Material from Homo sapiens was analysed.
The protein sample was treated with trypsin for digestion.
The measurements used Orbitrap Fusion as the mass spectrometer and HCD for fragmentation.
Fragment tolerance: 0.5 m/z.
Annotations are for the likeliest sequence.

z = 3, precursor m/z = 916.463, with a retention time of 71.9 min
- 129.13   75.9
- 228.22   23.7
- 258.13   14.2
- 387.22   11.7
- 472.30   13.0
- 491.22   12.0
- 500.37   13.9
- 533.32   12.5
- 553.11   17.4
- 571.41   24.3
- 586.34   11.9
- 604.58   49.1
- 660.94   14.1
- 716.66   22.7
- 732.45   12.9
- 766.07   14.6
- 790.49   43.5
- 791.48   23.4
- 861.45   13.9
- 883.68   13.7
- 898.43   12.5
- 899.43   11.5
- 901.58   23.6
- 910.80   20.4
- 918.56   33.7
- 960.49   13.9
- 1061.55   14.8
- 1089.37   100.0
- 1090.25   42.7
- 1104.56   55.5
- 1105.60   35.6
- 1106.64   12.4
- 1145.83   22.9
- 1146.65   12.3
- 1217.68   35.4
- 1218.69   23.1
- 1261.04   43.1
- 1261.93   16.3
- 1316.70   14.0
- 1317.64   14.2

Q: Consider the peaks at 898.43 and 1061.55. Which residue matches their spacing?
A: Delta = 163.12; match: tyrosine (Y) (residue mass 163.06).

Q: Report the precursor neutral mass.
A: Evaluating 3 × (m/z − 1.00728) gives 2746.367 Da.

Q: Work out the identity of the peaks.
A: [(533.32, "y4+"), (604.58, "y5+"), (790.49, "y7+"), (918.56, "y8+"), (1104.56, "y9+"), (553.11, "y9++"), (1217.68, "y10+"), (1316.70, "y11+"), (1089.37, "y18++"), (1145.83, "y19++"), (1261.04, "y21++"), (883.68, "y22+++"), (228.22, "b2+"), (571.41, "b5+"), (898.43, "b8+"), (1061.55, "b9+"), (716.66, "b12++"), (766.07, "b13++"), (129.13, "y1-H2O+"), (387.22, "y3-H2O+"), (586.34, "y5-H2O+"), (901.58, "y8-NH3+"), (910.80, "prec-H2O+++"), (791.48, "y7+ isotope"), (1105.60, "y9+ isotope"), (1218.69, "y10+ isotope"), (1317.64, "y11+ isotope")]

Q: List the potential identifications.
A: VKTELPDDYIQEVIWQGEAKEEK (prob. 99%)